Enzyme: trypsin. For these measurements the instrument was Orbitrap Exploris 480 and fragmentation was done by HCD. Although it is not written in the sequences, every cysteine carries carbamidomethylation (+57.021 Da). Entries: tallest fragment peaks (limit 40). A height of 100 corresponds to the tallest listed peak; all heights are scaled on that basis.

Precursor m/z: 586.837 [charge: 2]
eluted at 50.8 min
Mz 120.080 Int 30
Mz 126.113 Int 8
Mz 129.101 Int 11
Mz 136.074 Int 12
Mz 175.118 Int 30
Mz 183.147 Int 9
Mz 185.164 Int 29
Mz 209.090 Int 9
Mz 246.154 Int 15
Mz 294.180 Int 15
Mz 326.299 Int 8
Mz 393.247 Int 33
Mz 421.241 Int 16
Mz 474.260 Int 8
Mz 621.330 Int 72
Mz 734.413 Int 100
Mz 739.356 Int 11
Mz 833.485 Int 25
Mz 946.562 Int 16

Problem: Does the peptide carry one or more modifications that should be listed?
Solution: No, none.

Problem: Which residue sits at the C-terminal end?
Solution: Arginine, R.

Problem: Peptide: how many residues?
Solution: Residue count: 10.

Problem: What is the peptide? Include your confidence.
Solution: EPLVLGLFER - 99%

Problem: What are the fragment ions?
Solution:
120.08  imm F
175.12  y1
209.09  b2-H2O
421.24  b4-H2O
621.33  y5
734.41  y6
833.49  y7
946.56  y8

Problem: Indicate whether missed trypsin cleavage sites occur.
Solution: No site was missed.

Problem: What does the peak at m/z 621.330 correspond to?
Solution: The signal at m/z 621.330 corresponds to y5, namely the last 5 residues (GLFER), charge 1+.